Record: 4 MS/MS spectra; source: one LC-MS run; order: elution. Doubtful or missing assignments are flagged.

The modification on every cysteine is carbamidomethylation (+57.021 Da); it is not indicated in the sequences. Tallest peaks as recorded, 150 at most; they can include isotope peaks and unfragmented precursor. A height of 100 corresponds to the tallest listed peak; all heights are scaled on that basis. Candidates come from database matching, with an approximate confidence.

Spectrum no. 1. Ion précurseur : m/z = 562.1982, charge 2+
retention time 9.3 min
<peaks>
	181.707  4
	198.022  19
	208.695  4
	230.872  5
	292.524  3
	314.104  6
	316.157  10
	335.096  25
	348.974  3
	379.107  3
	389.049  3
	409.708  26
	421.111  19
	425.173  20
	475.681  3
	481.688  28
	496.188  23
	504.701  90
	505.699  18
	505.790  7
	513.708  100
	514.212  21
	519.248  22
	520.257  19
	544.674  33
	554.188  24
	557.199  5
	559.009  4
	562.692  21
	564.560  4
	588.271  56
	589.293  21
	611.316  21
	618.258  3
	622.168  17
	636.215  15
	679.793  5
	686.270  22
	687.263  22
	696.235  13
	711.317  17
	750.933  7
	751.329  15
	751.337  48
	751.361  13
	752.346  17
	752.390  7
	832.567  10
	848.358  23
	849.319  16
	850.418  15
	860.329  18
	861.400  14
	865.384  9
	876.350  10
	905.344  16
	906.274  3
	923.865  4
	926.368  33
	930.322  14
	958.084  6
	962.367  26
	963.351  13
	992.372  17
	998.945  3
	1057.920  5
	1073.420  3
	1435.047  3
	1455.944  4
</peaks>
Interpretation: CNYS(+79.97)QSER 0.80 or CNYSQS(+79.97)ER 0.10
Organism: Homo sapiens
Measured neutral mass: 1122.382 Da
Fragment annotation, assuming the first:
b3-NH3	421.111
y4	519.248
y5-H3PO4	588.271
y6-H3PO4	751.337
y6-H3PO4 isotope	752.346
y6	849.319
y7-H3PO4	865.384
y7	963.351

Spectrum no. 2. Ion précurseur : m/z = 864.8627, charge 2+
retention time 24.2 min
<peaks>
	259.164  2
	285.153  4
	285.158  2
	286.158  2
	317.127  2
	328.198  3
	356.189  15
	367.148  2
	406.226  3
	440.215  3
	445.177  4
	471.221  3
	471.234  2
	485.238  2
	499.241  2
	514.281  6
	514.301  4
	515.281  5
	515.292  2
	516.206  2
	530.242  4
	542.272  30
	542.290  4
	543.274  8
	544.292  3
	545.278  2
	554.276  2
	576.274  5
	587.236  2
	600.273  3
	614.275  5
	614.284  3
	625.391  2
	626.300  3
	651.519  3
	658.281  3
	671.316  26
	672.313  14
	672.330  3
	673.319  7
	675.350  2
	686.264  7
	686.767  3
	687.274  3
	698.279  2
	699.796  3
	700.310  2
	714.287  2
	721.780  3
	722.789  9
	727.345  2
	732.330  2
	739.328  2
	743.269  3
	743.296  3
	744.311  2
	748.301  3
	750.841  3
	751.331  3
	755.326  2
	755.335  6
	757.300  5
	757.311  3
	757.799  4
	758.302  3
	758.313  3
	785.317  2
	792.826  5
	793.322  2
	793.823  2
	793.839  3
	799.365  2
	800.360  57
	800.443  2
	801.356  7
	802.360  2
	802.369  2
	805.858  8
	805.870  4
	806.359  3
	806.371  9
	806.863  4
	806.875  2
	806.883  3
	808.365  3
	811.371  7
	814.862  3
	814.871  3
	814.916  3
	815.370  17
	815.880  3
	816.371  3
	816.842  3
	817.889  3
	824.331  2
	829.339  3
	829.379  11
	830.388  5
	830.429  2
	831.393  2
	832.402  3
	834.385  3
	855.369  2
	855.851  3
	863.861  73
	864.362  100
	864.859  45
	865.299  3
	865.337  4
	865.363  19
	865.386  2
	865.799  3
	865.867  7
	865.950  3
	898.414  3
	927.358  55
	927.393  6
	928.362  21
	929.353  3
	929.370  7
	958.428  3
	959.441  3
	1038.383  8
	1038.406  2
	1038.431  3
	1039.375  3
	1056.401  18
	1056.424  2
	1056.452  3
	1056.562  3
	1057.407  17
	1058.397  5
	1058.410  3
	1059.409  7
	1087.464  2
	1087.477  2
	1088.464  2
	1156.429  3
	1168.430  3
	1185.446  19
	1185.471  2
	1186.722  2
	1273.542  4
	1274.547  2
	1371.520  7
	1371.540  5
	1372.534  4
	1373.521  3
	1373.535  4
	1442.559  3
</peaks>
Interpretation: GIYLDT(+79.97)ADEDFYAR 0.35 or GIY(+79.97)LDTADEDFYAR 0.20
Measured neutral mass: 1727.711 Da
Fragment annotation, assuming the first:
y5	671.316
y5 isotope	672.313
y5 2nd isotope	673.319
y11++	698.279
b6	743.296
y6	800.360
p-H2O++	855.851
p++	864.859
p++ isotope	865.363
p++ 2nd isotope	865.867
b8	929.353
b9	1058.397

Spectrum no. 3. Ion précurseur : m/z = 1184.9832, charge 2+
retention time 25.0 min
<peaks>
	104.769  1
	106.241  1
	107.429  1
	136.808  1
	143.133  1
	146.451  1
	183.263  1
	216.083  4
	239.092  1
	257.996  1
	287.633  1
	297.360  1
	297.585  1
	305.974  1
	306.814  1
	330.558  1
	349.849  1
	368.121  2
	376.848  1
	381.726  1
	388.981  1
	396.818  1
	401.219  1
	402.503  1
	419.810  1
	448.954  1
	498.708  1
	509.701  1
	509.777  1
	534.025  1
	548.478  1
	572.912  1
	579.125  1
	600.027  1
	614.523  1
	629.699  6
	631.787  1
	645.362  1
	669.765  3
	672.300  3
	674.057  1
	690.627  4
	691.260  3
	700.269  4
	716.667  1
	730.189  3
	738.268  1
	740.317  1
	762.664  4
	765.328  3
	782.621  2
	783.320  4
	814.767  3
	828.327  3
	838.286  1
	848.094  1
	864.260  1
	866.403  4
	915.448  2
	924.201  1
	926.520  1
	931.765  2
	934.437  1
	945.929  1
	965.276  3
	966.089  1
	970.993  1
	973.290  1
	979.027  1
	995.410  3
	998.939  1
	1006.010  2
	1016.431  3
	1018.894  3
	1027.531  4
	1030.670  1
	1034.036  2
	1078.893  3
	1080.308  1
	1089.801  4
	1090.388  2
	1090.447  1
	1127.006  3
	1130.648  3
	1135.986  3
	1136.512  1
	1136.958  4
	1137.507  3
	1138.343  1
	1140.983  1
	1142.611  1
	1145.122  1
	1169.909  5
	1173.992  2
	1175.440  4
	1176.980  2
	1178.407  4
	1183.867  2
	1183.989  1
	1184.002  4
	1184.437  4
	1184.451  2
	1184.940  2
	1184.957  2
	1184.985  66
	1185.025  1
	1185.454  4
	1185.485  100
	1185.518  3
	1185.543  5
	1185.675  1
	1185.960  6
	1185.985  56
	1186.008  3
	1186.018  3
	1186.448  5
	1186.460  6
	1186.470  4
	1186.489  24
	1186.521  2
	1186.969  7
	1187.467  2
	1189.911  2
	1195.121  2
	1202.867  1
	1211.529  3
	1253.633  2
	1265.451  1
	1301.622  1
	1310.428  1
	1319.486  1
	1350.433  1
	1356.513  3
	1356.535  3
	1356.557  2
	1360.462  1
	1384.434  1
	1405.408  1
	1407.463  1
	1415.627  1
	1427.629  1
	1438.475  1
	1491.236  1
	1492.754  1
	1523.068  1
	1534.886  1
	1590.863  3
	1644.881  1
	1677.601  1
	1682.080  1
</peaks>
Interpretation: LSS(+79.97)LSSQTEPTSAGDQYDCSR 0.50 or LS(+79.97)SLSSQTEPTSAGDQYDCSR 0.20 or LSSLS(+79.97)SQTEPTSAGDQYDCSR 0.10
Measured neutral mass: 2367.952 Da
Fragment annotation, assuming the first:
b3	368.121
y12-H2O++	669.765
y5	700.269
b7-H2O	765.328
b7	783.320
y6	828.327
b9-H3PO4	915.448
b9-H2O	995.410
p-H3PO4++	1135.986
p++	1184.985
p++ isotope	1185.485
b11	1211.529
y12	1356.557

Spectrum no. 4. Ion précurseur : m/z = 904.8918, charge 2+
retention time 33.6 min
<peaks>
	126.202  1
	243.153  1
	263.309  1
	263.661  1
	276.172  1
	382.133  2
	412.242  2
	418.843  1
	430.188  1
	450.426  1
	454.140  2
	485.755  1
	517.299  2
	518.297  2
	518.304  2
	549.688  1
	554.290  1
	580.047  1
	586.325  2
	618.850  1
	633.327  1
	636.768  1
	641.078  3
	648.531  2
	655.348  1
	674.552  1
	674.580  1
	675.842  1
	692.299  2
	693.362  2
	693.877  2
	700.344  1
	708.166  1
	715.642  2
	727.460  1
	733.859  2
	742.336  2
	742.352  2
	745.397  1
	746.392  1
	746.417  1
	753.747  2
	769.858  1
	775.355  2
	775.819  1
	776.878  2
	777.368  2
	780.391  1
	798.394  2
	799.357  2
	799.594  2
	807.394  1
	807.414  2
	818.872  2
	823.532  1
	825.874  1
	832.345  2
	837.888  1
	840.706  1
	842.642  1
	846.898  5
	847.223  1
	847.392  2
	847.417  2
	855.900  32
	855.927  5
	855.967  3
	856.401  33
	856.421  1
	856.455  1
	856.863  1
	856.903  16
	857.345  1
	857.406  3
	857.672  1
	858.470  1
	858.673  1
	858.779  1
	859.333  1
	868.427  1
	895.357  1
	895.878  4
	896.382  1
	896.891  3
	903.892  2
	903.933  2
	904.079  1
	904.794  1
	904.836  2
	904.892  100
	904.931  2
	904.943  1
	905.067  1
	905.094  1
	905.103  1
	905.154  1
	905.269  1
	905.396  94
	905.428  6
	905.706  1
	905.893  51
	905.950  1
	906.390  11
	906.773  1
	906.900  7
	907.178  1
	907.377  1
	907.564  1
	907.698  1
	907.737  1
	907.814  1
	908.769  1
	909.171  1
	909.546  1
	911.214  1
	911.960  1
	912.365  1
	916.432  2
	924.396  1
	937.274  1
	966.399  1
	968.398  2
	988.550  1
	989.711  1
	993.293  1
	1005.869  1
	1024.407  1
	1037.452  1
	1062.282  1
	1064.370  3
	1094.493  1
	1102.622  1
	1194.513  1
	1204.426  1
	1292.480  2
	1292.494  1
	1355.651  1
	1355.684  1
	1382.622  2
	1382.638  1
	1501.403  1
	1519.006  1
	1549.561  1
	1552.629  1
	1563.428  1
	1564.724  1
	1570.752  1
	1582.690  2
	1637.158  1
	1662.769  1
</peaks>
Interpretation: S(+79.97)ASQS(+79.97)SLDKLDQELK 0.50 or S(+79.97)ASQSS(+79.97)LDKLDQELK 0.35 or SAS(+79.97)QS(+79.97)SLDKLDQELK 0.05 or SAS(+79.97)QSS(+79.97)LDKLDQELK 0.05
Organism: Homo sapiens
Measured neutral mass: 1807.769 Da
Fragment annotation, assuming the first:
b4	454.140
y8-H2O++	485.755
y4	517.299
y10-NH3++	586.325
y12-H3PO4++	693.362
b6	708.166
y12++	742.352
y6	745.397
y13-H2O++	776.878
y13-NH3++	777.368
p-H3PO4++	855.900
p-H3PO4++ isotope	856.401
p-H2O++	895.878
p-H2O++ isotope	896.382
p++	904.892
b9-H3PO4	966.399
y8	988.550
b9	1064.370
b11-H3PO4	1194.513
b11	1292.480
y11	1355.651
b13	1549.561
b14-H3PO4	1564.724
y13	1570.752

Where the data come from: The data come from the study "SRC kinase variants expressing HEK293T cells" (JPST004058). This sample is of Homo sapiens origin. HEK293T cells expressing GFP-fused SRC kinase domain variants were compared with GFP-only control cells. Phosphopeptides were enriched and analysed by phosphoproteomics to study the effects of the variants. Conditions of this sample: strain: HEK293T; material: cell lysate; extract: TiO2 phosphopeptide enrichment. Protease: trypsin.